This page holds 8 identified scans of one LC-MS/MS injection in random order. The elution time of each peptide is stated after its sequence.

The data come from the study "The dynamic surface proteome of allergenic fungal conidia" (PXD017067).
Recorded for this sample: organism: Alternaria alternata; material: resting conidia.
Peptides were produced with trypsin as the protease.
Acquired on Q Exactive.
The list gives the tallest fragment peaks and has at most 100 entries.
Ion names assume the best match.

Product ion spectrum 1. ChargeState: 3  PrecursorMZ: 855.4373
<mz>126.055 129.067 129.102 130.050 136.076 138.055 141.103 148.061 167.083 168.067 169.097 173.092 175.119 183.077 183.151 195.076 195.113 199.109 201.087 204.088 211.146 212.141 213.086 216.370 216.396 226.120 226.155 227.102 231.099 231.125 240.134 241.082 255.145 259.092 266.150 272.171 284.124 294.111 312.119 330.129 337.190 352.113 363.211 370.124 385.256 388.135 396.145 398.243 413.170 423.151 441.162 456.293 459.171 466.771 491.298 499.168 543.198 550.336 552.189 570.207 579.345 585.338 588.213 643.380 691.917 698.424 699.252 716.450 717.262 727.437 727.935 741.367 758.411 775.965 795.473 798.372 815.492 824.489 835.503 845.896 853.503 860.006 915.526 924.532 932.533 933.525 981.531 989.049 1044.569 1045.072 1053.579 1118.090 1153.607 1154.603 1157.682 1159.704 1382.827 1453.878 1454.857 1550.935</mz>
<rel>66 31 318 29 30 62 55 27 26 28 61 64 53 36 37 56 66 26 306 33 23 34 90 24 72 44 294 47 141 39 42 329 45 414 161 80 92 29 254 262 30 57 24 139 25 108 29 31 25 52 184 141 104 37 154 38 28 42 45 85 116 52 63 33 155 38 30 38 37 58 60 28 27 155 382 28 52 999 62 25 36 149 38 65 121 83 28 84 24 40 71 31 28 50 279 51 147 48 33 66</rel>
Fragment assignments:
y1 +R	175.119
y2 +P	272.171
y3 +L	385.256
y4 +A	456.293
y5 +E	585.338
y6 +L	698.424
y7 +P	795.473
y7^2	398.243
y8 +H	932.533
y8^2	466.771
y10 +PK	1157.682
y10^2	579.345
y12 +PK	1382.827
y12^2	691.917
y13 +A	1453.878
y13^2	727.437
y14 +P	1550.935
y14^2	775.965
y15^2 +P	824.489
y16^2 +A	860.006
y17^2 +E	924.532
y18^2 +E	989.049
y19^2 +E	1053.579
y20^2 +E	1118.090
y21^2 +A	1153.607
b2 +EE	259.092
b3 +A	330.129
b4 +E	459.171
b5 +E	588.213
b6 +E	717.262
y2-17	255.145
y15-18^2	815.492
y17-18^2	915.526
y19-18^2	1044.569
y19-17^2	1045.072
b2-18	241.082
b3-18	312.119
b4-18	441.162
b5-18	570.207
b6-18	699.252
a2	231.099
int. AP-28	141.103
int. AP	169.097
int. EA-28	173.092
int. EA-18	183.077
int. PL-28	183.151
int. PP	195.113
int. EA	201.087
int. PL	211.146
int. PK	226.155
int. APP	266.150
int. APPA	337.190
int. PKH	363.211
int. EEE-18	370.124
int. EEE	388.135
int. PPAPK	491.298
y13^2+i	727.935
ID: EEAEEEEAPPAPKPKHPLEALPR
Certainty: secure, 99%
RT: 20.8 min

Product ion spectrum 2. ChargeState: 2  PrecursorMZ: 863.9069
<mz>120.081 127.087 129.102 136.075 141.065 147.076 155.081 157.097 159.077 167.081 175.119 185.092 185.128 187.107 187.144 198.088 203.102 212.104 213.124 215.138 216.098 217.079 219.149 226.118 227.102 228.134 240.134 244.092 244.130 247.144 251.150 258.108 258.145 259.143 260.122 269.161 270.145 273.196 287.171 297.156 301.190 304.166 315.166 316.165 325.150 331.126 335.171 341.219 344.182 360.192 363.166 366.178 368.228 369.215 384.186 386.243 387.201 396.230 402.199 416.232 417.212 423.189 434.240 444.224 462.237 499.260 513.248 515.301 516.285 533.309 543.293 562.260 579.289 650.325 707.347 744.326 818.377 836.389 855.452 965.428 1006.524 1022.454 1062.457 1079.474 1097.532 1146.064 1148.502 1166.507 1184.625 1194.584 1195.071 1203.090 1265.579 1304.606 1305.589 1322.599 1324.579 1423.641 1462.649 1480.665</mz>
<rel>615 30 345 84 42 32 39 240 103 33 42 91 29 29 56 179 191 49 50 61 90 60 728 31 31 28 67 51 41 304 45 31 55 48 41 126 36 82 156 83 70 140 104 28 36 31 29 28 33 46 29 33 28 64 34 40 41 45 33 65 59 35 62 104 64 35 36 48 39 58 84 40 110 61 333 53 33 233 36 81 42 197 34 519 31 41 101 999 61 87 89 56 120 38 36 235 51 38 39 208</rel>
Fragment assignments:
y2 +PS	203.102
y3 +G	260.122
y4 +Y	423.189
y5 +R	579.289
y6 +A	650.325
y7 +G	707.347
y8 +E	836.389
y9 +E	965.428
y10 +G	1022.454
y11 +G	1079.474
y12 +S	1166.507
y13 +V	1265.579
y14 +G	1322.599
y15 +T	1423.641
y16 +G	1480.665
b2 +FV	247.144
b3 +G	304.166
b5 +TG	462.237
y2-18	185.092
y5-17	562.260
y8-18	818.377
y11-17	1062.457
y16-18	1462.649
b4-18	387.201
b5-18	444.224
b6-18	543.293
a2	219.149
a5	434.240
int. GP-28	127.087
int. VG-28	129.102
int. GT-18	141.065
int. GP	155.081
int. VG	157.097
int. GT	159.077
int. VS	187.107
int. GTG-18	198.088
int. GTG	216.098
int. GVS-18	226.118
int. VGT-18	240.134
int. GGE	244.092
int. GVS	244.130
int. EGA	258.108
int. VGT	258.145
int. VGTG	315.166
int. SGGE	331.126
Imm-F	120.081
Imm-Y	136.075
ID: FVGTGVSGGEEGARYGPS
Certainty: secure, 99%
RT: 25.0 min

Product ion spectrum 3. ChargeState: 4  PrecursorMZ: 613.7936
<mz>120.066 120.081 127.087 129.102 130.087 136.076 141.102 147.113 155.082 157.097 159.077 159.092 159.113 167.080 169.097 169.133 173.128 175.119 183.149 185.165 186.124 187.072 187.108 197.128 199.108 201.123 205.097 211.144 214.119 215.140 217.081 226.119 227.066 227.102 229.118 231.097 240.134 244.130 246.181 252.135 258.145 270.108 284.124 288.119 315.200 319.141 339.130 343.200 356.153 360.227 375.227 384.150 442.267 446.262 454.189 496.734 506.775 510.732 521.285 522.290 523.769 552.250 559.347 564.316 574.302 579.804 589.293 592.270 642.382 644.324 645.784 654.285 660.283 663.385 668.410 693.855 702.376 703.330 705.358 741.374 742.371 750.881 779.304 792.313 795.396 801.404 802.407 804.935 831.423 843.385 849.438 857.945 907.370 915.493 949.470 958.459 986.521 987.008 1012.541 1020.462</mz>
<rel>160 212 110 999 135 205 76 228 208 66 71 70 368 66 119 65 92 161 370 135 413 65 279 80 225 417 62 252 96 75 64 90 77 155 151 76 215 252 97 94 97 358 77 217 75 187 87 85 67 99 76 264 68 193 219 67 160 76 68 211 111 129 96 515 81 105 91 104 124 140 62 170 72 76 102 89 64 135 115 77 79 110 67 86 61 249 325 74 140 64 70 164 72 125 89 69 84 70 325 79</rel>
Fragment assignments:
y1 +K	147.113
y2 +V	246.181
y3 +N	360.227
y5 +GF	564.316
y6 +V	663.385
y9 +GDN	949.470
y10^2 +P	523.769
b2 +VE	229.118
b6	779.304
b7 +Q	907.370
b7^2	454.189
b8 +L	1020.462
b8^2	510.732
b11^2 +TEG	654.285
y1-18	129.102
y1-17	130.087
y3-17	343.200
b9-18^2	552.250
b11-17^2	645.784
a2	201.123
int. PGD	270.108
int. TEG	288.119
int. GFN	319.141
int. PGDN	384.150
Imm-F	120.081
ID: VEM(ox)HHEQLTEGVPGDNVGFNVK
Certainty: secure, 98%
RT: 27.2 min

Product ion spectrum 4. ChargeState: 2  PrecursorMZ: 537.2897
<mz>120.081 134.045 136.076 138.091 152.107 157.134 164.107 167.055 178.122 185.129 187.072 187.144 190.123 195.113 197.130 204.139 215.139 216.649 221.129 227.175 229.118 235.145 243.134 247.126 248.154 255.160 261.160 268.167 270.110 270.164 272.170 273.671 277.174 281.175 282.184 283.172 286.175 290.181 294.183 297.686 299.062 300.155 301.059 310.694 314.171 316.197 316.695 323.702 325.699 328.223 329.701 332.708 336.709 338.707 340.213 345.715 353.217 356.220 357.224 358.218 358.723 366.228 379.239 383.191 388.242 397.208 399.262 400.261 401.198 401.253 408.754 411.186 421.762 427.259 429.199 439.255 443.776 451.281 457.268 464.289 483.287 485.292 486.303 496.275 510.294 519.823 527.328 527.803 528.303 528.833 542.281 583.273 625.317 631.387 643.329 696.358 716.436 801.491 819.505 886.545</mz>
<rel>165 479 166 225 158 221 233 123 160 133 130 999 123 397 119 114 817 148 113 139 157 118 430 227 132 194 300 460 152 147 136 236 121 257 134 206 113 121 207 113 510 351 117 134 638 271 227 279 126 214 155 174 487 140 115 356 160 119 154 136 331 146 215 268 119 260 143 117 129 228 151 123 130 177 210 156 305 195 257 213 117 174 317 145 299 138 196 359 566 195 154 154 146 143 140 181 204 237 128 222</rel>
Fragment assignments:
y1 +D	134.045
y2 +I	247.126
b2 +TL	215.139
b3 +L	328.223
b4 +E	457.268
b5 +A	528.303
y2-18	229.118
y3-18	300.155
b2-18	197.130
b4-18	439.255
b5-18	510.294
a2	187.144
int. LEA	314.171
int. LLE	356.220
int. LLEA	427.259
int. EAID	429.199
ID: TLLEAIDAID
Certainty: secure, 99%
RT: 50.2 min

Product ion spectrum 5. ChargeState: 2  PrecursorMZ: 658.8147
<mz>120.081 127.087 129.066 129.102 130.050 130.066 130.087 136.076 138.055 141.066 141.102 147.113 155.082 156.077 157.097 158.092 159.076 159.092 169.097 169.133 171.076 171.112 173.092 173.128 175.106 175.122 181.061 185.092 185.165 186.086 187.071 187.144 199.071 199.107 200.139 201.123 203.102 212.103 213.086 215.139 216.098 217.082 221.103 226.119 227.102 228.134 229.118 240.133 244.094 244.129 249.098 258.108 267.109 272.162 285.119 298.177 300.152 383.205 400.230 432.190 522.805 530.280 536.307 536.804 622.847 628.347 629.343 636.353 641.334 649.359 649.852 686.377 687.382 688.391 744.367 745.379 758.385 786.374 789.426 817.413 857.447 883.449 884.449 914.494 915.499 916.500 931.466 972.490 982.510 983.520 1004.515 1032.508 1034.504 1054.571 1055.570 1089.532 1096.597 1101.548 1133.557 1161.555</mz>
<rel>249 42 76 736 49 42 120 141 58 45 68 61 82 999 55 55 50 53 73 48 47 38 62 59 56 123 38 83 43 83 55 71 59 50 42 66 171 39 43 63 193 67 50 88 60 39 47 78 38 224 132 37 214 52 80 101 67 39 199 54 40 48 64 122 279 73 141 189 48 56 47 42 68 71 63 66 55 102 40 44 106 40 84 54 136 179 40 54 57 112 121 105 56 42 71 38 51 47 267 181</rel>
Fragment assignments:
y1 +H	156.077
y2 +E	285.119
y3 +F	432.190
y8	972.490
b2 +TN	216.098
b7	786.374
b9 +VF	1032.508
b10 +E	1161.555
y2-18	267.109
b2-17	199.071
a7	758.385
a9	1004.515
a10	1133.557
Imm-F	120.081
ID: TNEGVREVFEH
Certainty: secure, 99%
RT: 20.1 min

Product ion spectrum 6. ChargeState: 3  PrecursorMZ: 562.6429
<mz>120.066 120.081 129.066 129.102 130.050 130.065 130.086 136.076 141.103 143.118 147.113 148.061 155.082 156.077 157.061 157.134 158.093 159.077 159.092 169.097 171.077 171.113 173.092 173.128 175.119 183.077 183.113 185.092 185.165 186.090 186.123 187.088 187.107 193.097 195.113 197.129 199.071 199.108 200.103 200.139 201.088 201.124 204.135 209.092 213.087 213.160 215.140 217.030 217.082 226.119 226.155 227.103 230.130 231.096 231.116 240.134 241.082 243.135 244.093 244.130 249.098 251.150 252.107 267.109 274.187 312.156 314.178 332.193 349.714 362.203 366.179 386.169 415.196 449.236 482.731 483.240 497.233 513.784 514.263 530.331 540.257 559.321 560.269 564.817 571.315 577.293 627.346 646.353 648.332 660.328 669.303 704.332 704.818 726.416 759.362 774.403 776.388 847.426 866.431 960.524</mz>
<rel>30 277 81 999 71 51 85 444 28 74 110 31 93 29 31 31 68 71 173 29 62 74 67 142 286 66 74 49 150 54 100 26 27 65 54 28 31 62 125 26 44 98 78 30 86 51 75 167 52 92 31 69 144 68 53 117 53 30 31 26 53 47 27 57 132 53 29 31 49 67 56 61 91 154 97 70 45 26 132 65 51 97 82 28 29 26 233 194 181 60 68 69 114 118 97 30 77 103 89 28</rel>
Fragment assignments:
y1 +K	147.113
y2 +G	204.135
y4 +GT	362.203
y5 +S	449.236
y6 +Q	577.293
y7 +A	648.332
y8 +Q	776.388
y9 +A	847.426
b2 +VI	213.160
b6	627.346
b6^2	314.178
b7 +V	726.416
y1-18	129.102
y1-17	130.086
y2-18	186.123
y2-17	187.107
y4-17^2	173.092
y6-17	560.269
y8-17	759.362
a2	185.165
ID: VIKGNDVIAQAQSGTGK
Certainty: secure, 99%
RT: 18.8 min

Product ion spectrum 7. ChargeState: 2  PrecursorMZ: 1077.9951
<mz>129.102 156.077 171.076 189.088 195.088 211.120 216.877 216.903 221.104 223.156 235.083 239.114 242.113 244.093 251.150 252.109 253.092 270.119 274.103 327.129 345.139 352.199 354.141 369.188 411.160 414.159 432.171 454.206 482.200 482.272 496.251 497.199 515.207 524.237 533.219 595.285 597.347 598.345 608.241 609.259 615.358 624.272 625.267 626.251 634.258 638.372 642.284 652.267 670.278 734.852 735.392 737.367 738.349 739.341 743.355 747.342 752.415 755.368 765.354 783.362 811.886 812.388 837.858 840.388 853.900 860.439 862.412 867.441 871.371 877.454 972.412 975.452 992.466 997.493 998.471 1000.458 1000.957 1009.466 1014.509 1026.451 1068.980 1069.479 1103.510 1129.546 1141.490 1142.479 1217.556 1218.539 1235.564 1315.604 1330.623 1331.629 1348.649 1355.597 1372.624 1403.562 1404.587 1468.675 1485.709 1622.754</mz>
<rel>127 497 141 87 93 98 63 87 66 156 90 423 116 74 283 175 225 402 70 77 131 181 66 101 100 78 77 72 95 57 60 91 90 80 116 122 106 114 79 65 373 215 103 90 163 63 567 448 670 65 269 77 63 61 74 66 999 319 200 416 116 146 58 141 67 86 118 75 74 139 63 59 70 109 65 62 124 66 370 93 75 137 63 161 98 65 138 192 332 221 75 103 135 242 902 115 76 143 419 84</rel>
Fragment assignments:
y1 +H	156.077
y2 +N	270.119
y3 +V	369.188
y4 +L	482.272
y5 +R	638.372
y6 +N	752.415
y7 +D	867.441
y8 +F	1014.509
y9 +D	1129.546
y11 +GE	1315.604
y12 +G	1372.624
y13 +L	1485.709
y13^2	743.355
y14 +H	1622.754
y14^2	811.886
y15^2 +T	862.412
b2 +ST	189.088
b5 +AGD	432.171
b6 +T	533.219
b7 +H	670.278
b8 +L	783.362
b9 +G	840.388
b11 +GE	1026.451
b14 +DFD	1403.562
b19^2	1000.458
y2-18	252.109
y2-17	253.092
y6-17	735.392
y8-17	997.493
y12-17	1355.597
y13-17	1468.675
y13-17^2	734.852
y15-17^2	853.900
b2-18	171.076
b3-18	242.113
b5-18	414.159
b6-18	515.207
b7-18	652.267
b8-18	765.354
a7	642.284
a8	755.368
a9	812.388
precursor-18^2	1068.980
precursor-17^2	1069.479
int. TH-28	211.120
int. TH-18	221.104
int. HL-28	223.156
int. TH	239.114
int. AGD	244.093
int. HL	251.150
int. GDT	274.103
int. TAGD	345.139
int. THL	352.199
int. DTH	354.141
int. GDTH	411.160
b19^2+i	1000.957
ID: STAGDTHLGGEDFDNRLVNH
Certainty: secure, 99%
RT: 24.4 min

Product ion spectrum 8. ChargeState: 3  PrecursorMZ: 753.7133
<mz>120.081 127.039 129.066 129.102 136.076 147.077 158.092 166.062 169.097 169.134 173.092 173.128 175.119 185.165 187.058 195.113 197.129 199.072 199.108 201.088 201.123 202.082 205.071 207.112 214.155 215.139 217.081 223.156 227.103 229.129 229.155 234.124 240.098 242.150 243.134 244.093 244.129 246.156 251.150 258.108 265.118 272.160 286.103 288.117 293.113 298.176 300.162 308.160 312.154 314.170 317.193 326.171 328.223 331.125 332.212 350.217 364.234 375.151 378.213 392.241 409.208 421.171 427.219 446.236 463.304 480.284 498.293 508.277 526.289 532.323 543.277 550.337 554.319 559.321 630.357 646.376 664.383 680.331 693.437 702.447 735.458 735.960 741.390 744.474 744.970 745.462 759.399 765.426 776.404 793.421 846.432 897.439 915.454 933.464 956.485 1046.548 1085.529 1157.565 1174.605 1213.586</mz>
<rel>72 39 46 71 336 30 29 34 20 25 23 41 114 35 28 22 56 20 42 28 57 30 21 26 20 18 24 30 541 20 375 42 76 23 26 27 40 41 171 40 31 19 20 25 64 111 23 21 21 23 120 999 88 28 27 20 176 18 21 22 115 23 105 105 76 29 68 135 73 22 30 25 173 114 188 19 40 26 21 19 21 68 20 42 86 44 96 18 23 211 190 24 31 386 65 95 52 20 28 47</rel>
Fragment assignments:
y1 +R	175.119
y2 +A	246.156
y3 +A	317.193
y4 +E	446.236
y5 +L	559.321
y6 +A	630.357
y7 +E	759.399
y8 +S	846.432
y9 +S	933.464
y10 +L	1046.548
y11 +Q	1174.605
b2 +IH	251.150
b3 +L	364.234
b4 +V	463.304
b5 +S	550.337
b6 +N	664.383
b7 +E	793.421
b8 +Y	956.485
b9 +E	1085.529
b10 +Q	1213.586
y1-17	158.092
y2-17	229.129
y7-18	741.390
y9-18	915.454
b5-18	532.323
a2	223.156
a7	765.426
int. SEA	288.117
int. EAL	314.170
int. SNE	331.125
int. HLV	350.217
int. SSEA	375.151
int. YEQ	421.171
Imm-Y	136.076
ID: IHLVSNEYEQLSSEALEAAR
Certainty: secure, 99%
RT: 39.8 min